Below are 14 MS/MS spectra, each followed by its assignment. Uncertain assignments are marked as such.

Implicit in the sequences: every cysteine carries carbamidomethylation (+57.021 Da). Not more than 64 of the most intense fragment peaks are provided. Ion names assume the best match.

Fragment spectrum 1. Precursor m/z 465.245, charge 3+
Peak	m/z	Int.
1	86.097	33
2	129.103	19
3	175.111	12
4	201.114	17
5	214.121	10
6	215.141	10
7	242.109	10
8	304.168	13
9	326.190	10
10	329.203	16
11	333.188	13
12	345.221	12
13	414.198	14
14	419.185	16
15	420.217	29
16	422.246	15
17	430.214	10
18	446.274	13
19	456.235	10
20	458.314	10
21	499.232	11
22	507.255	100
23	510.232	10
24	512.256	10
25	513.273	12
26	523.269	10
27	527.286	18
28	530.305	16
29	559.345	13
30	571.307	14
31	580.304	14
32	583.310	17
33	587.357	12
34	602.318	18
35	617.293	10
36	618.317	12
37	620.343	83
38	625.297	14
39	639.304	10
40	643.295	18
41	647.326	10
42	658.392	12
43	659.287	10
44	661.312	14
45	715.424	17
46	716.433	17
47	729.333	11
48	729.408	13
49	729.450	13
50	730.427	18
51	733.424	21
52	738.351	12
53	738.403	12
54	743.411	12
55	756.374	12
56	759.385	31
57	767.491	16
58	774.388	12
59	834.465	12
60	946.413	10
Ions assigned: 86.097: imm(L/I) | 333.188: y3 | 414.198: b5-18 | 420.217: y4 | 507.255: y5 | 602.318: y6-18 | 620.343: y6 | 643.295: b7-18 | 661.312: b7 | 715.424: y7-18 | 733.424: y7 | 756.374: b8-18 | 774.388: b8 | 834.465: y8
Candidates, best first:
1. ATTGTQTLLSSGTR [90%]
PTMs: none; Theoretical neutral mass: 1392.7209 Da; Measured neutral mass: 1392.713 Da; Order not shown by the fragments: A1-Q6, G12-R14

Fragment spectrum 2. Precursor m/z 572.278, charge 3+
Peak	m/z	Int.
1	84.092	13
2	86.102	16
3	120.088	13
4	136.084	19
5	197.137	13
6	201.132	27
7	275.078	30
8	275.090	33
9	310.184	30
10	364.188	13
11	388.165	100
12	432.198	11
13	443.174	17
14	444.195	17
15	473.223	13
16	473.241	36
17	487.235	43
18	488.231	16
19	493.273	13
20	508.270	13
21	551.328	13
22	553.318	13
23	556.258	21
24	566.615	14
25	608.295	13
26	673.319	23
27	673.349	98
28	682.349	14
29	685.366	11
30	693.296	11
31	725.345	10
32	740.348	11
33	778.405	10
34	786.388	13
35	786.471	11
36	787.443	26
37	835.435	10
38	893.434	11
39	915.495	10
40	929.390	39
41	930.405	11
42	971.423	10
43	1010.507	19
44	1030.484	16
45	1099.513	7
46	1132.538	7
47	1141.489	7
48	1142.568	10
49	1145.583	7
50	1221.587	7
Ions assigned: 275.078: b2 | 364.188: int. TVY | 388.165: b3 | 443.174: int. PTDE | 473.241: y3 | 487.235: b4 | 556.258: int. PTDEI | 566.615: precursor-17^3+ | 673.349: y5 | 915.495: y7 | 929.390: b8
Candidates, best first:
1. CNLVPTDEITVYYK [99%]
PTMs: only the fixed ones; Theoretical neutral mass: 1713.8284 Da; Measured neutral mass: 1713.812 Da; Order not shown by the fragments: C1-N2, P5-D7, T10-V11, Y12-K14

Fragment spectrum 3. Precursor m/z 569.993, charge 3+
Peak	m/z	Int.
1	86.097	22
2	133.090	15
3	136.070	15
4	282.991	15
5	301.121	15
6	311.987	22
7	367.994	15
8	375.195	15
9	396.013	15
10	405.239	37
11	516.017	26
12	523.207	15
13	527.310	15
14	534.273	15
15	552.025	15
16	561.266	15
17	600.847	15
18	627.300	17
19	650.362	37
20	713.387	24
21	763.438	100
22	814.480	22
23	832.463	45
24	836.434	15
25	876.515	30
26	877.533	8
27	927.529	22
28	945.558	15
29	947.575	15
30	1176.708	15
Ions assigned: 86.097: imm(L/I) | 650.362: y5 | 763.438: y6 | 832.463: b8 | 876.515: y7 | 927.529: b9-18 | 945.558: b9 | 947.575: y8
Candidates, best first:
1. LATFVTQALIQLYAR [90%]
PTMs: none; Theoretical neutral mass: 1706.9719 Da; Measured neutral mass: 1706.957 Da; Order not shown by the fragments: L1-Q7, Q11-R15

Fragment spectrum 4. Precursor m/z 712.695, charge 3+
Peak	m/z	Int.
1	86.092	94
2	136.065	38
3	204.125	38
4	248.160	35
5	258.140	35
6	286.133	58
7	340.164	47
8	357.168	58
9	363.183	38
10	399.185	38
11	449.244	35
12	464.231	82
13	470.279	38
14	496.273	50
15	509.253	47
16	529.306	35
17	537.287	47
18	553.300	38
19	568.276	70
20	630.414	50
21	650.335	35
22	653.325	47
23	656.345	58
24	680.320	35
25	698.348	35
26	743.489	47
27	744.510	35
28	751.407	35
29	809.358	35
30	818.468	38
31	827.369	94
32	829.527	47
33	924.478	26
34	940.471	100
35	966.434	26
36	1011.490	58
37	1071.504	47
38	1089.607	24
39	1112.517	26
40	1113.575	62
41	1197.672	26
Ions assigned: 248.160: y2 | 258.140: a3 | 286.133: b3 | 357.168: b4 | 363.183: y3 | 464.231: y4 | 680.320: y6-18 | 809.358: y7-18 | 827.369: y7 | 1011.490: y9
Candidates, best first:
1. DGLALGPGPFVTALEYATDTK [90%]
PTMs: none; Theoretical neutral mass: 2135.0787 Da; Measured neutral mass: 2135.063 Da; Order not shown by the fragments: D1-L3, L5-T12, A13-L14, E15-A17, T20-K21

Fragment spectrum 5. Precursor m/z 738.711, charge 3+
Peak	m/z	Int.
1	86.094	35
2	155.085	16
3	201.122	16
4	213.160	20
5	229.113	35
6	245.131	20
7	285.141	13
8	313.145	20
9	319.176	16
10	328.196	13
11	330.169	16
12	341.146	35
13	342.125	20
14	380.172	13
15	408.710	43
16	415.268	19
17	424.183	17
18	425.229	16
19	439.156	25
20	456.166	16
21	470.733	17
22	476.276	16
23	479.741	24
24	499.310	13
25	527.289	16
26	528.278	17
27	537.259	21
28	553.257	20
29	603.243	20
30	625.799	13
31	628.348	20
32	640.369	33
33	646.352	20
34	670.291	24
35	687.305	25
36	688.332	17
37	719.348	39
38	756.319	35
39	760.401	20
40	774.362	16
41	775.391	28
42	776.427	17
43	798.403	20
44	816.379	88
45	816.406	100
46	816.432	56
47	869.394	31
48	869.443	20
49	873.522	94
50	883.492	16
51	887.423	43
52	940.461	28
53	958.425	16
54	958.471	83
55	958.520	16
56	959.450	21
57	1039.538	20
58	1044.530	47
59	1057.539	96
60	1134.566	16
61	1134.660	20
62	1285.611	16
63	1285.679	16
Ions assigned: 86.094: imm(L/I) | 330.169: int. DTL | 341.146: int. PGAD | 408.710: y8^2+ | 470.733: b9-18^2+ | 476.276: y4 | 479.741: b9^2+ | 687.305: b6 | 719.348: y7 | 756.319: b7-18 | 798.403: y8-18 | 816.406: y8 | 887.423: b8 | 940.461: b9-18 | 958.471: b9 | 1039.538: b10-18 | 1044.530: y10 | 1057.539: b10
Candidates, best first:
1. SVTHFDSLAVIDIPGADTLDK [90%]
PTMs: none; Theoretical neutral mass: 2213.1216 Da; Measured neutral mass: 2213.111 Da; Order not shown by the fragments: S1-D6, S7-L8, D12-I13, G15-D17, T18-K21

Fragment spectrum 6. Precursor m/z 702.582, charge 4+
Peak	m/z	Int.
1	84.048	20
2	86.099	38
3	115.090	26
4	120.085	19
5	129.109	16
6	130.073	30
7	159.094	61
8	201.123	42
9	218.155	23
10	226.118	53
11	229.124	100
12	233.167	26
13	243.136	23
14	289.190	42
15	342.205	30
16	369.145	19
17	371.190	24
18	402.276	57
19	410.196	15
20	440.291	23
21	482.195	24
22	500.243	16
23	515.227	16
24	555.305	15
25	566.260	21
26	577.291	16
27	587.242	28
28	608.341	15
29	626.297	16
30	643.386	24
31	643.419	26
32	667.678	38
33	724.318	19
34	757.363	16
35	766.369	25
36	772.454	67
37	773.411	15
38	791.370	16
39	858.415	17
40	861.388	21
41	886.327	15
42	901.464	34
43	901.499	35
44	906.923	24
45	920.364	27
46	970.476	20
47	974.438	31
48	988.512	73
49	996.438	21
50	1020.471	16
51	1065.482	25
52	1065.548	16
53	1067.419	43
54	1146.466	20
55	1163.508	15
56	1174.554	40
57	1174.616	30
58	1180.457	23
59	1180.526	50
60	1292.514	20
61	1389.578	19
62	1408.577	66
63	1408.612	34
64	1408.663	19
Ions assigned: 86.099: imm(L/I) | 120.085: imm(F) | 159.094: imm(W) | 201.123: a2 | 218.155: y2 | 229.124: b2 | 289.190: y3 | 342.205: b3 | 402.276: y4 | 500.243: int. EEQL | 643.419: y6 | 772.454: y7 | 901.499: y8 | 988.512: y9 | 1065.548: b9 | 1174.616: y10 | 1408.663: b12
Candidates, best first:
1. VELFFKDDANNDPQWSEEQLIAAK [90%]
PTMs: none; Theoretical neutral mass: 2806.3450 Da; Measured neutral mass: 2806.299 Da; Order not shown by the fragments: V1-E2, F4-A9, N10-D12, P13-Q14, Q19-L20, A23-K24

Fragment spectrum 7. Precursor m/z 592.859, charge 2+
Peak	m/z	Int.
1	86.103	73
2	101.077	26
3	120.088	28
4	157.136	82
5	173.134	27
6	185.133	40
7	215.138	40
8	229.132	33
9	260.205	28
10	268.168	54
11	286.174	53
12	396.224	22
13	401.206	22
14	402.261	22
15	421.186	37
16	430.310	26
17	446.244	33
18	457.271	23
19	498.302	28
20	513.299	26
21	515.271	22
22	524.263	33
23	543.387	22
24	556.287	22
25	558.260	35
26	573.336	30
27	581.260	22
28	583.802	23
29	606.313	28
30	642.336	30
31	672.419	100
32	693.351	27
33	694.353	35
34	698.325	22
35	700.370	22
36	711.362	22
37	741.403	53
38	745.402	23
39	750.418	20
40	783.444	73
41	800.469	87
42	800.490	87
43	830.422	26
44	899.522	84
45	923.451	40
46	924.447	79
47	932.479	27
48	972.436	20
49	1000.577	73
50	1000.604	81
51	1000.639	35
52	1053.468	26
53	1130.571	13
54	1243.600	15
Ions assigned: 157.136: a2 | 268.168: b3-18 | 286.174: b3 | 430.310: y4 | 513.299: b5 | 543.387: y5 | 642.336: b6 | 672.419: y6 | 800.490: y7 | 1000.604: y9
Candidates, best first:
1. AITVQEIAVLK [99%]
PTMs: none; Theoretical neutral mass: 1183.7176 Da; Measured neutral mass: 1183.703 Da; Order not shown by the fragments: A1-I2, A8-K11

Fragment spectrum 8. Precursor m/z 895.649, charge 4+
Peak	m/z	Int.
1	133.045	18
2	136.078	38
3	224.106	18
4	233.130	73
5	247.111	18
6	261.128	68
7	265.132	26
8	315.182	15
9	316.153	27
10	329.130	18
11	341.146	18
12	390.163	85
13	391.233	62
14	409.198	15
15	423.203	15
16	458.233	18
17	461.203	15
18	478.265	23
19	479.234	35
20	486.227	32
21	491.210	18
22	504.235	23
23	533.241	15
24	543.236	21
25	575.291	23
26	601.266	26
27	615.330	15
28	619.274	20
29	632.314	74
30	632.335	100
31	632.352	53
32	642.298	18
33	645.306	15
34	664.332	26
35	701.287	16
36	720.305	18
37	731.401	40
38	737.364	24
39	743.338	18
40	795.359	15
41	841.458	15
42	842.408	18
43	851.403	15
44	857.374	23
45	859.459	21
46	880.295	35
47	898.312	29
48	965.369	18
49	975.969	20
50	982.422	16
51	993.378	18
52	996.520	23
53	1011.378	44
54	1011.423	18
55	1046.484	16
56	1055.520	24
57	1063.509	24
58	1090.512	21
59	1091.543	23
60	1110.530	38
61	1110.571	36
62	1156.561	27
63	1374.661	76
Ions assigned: 136.078: imm(Y) | 390.163: int. PYE | 391.233: y3 | 478.265: y4 | 486.227: int. PGSPF | 632.335: y6 | 731.401: y7 | 737.364: y14^2+ | 841.458: y8-18 | 842.408: y16-17^2+ | 859.459: y8 | 880.295: b8-18 | 898.312: b8 | 975.969: y18^2+ | 993.378: b9-18 | 996.520: y9 | 1011.423: b9 | 1046.484: y20-17^2+ | 1090.512: y21^2+ | 1110.571: y11 | 1374.661: y13
Candidates, best first:
1. DGSCSVEYIPYEAGTYSLNVTYGGHQVPGSPFK [90%]
PTMs: only the fixed ones; Theoretical neutral mass: 3578.6300 Da; Measured neutral mass: 3578.567 Da; Order not shown by the fragments: D1-Y8, P10-E12, A13-T15, Y16-N19, T21-Y22, P28-G29, P31-K33

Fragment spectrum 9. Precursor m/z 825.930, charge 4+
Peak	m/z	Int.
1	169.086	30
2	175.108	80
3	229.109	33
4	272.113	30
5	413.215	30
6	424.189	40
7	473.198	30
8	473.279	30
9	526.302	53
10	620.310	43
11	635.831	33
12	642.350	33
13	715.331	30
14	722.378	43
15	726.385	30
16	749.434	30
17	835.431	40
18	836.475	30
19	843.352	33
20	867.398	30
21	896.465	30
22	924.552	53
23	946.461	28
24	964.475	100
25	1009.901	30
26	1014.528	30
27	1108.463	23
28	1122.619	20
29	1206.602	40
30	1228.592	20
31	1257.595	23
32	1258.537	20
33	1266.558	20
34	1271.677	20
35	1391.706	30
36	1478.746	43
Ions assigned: 413.215: int. INNA | 473.279: y4 | 526.302: b5 | 835.431: y7 | 924.552: b9 | 946.461: y8-18 | 964.475: y8 | 1206.602: y10 | 1391.706: y12 | 1478.746: y13
Candidates, best first:
1. LINNAITALLSQEGDVVASNAELESQFQAVR [90%]
PTMs: none; Theoretical neutral mass: 3299.6997 Da; Measured neutral mass: 3299.691 Da; Order not shown by the fragments: L1-A5, I6-L9, L10-A18, N20-A21, E22-L23, S25-F27, Q28-R31

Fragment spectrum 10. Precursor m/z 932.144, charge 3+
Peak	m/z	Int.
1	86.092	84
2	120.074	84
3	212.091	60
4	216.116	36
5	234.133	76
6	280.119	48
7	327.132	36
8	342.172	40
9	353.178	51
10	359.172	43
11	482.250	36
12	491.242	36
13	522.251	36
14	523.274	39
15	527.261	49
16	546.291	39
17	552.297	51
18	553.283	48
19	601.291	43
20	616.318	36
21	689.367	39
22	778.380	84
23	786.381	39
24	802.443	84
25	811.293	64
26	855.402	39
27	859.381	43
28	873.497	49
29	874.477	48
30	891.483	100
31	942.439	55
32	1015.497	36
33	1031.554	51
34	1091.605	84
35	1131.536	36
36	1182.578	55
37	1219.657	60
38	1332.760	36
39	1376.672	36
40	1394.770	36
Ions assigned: 546.291: y11^2+ | 778.380: y8 | 891.483: y9 | 1091.605: y11 | 1219.657: y12 | 1332.760: y13
Candidates, best first:
1. AVFQGLSQEALSACIQSLLGASESISK [60%]
2. none of these [40%]
Measured neutral mass: 2793.410 Da

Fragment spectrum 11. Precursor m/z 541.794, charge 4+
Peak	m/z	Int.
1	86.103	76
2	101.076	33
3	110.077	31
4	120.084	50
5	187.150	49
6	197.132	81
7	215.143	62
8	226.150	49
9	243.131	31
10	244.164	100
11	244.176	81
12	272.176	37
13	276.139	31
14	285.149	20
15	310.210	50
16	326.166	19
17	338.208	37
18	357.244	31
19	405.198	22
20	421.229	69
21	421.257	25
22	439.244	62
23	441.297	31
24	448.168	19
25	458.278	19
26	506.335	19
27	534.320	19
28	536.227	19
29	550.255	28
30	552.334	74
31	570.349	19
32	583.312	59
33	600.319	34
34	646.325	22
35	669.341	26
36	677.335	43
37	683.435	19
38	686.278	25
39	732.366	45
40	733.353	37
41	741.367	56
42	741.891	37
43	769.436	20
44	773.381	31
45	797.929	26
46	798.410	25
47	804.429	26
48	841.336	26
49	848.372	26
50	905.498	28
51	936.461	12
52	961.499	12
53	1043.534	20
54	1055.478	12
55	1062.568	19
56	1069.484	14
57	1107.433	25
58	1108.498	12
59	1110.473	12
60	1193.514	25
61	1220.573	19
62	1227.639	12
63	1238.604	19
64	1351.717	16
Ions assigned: 243.131: b2 | 244.164: y2 | 338.208: b3-18 | 357.244: y3 | 552.334: b5-18 | 570.349: b5 | 583.312: y5-17 | 683.435: b6 | 732.366: y14-18^2+ | 741.367: y14^2+ | 797.929: y15^2+ | 804.429: y7 | 1043.534: y10-17
Candidates, best first:
1. EILTLLQGVHQGAGFQDIPK [90%]
PTMs: none; Theoretical neutral mass: 2163.1688 Da; Measured neutral mass: 2163.147 Da; Order not shown by the fragments: E1-I2, L3-L5, Q7-A13, G14-D17, P19-K20

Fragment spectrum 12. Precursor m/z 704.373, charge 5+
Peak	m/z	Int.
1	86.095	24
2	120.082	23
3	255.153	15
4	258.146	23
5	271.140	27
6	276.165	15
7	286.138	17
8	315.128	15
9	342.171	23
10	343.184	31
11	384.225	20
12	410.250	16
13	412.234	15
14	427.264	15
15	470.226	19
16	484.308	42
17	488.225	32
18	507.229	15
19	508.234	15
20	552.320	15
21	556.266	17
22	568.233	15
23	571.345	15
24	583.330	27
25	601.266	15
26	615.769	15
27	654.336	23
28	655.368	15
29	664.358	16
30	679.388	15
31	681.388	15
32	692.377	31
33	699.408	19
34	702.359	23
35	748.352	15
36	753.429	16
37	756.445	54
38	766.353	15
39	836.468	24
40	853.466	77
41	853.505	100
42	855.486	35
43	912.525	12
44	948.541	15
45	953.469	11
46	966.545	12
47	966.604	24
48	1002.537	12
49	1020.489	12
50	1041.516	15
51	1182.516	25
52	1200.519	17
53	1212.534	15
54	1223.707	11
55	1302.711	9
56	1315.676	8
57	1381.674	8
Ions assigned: 86.095: imm(L/I) | 258.146: int. AVS | 271.140: b3 | 342.171: b4 | 384.225: int. QAAL | 583.330: b6 | 699.408: y6 | 753.429: b8 | 756.445: y7 | 836.468: y8-17 | 853.505: y8 | 1223.707: y12
Candidates, best first:
1. AQAALQAVSAVQSGSLALSGGPSNEGTVLPGQSPVLR [60%]
2. none of these [40%]
Measured neutral mass: 3516.829 Da

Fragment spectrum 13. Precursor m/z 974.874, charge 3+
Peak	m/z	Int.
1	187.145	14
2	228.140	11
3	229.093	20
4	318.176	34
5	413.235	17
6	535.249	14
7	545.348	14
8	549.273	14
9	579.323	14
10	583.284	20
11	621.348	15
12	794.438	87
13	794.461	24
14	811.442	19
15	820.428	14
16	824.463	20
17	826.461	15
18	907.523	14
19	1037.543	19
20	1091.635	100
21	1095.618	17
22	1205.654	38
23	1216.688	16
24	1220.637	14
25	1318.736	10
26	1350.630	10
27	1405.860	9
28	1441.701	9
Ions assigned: 229.093: int. NN | 318.176: b3 | 579.323: y5-17 | 794.461: y7 | 907.523: y8 | 1091.635: y10 | 1095.618: b10-17 | 1205.654: y11 | 1318.736: y12
Candidates, best first:
1. AVFLLQNNLVELYSLNPSLPTPQPVR [60%]
2. none of these [40%]
Measured neutral mass: 2921.600 Da

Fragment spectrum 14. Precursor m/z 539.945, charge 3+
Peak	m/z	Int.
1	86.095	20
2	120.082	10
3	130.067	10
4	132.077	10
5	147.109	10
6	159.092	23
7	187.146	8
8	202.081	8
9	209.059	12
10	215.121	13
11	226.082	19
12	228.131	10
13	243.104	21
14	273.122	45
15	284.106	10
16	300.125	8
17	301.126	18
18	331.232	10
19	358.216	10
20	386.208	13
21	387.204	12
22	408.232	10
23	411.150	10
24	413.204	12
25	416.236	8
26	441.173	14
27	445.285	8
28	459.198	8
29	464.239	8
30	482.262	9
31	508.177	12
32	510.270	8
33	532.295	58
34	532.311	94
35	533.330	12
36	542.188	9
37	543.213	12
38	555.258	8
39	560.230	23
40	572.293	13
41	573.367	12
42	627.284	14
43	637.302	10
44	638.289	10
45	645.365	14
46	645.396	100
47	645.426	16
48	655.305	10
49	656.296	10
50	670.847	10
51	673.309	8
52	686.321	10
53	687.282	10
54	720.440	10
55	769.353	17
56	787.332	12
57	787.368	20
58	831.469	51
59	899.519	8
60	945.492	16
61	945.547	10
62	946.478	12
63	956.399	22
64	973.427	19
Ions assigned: 86.095: imm(L/I) | 159.092: imm(W) | 202.081: int. SN | 226.082: b2-17 | 301.126: int. NW | 331.232: y3 | 387.204: int. WLS | 416.236: y7^2+ | 441.173: b4-18 | 445.285: y4 | 532.311: y5 | 543.213: b5-17 | 560.230: b5 | 645.396: y6 | 655.305: b6-18 | 656.296: b6-17 | 673.309: b6 | 769.353: b7-18 | 787.368: b7 | 831.469: y7 | 956.399: b8-17 | 973.427: b8
Candidates, best first:
1. NQSETLNWLSNAIK [99%]
PTMs: none; Theoretical neutral mass: 1616.8158 Da; Measured neutral mass: 1616.813 Da; Order not shown by the fragments: N1-T5, A12-K14

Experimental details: The biological source of the sample is Homo sapiens. Deep one-shot shotgun proteome profiling of a human induced pluripotent stem cell line using a two-meter monolithic silica C18 capillary column without prefractionation. Measurements were done in triplicate to build a customized protein database; there are no experimental groups. Proteins were subjected to digestion with trypsin. Spectrometer: TripleTOF 5600.